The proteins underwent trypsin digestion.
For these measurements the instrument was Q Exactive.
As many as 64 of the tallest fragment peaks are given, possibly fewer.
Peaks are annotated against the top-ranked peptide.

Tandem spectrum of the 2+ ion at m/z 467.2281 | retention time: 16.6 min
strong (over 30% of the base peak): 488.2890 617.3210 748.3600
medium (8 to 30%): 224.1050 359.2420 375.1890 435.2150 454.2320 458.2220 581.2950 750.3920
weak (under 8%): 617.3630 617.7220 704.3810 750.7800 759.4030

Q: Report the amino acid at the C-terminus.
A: The residue is arginine (R).

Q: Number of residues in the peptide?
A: Residues: 8.

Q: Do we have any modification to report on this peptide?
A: No reportable modification.

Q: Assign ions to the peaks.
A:
359.2420 → y3+
458.2220 → parent-H2O++
488.2890 → y4+
617.3210 → y5+
748.3600 → y6+

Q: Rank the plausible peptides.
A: ANMEELAR, probability 0.99

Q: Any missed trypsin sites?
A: There are none.

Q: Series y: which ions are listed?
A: y3, y4, y5 and y6.

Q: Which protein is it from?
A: methylmalonate-semialdehyde dehydrogenase (CoA acylating) (CHLRE_16g675650v5, A8J3L9), residues 110 to 117.

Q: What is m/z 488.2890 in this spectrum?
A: m/z 488.2890 is identified as y4+, representing the last 4 residues (ELAR), charge 1+.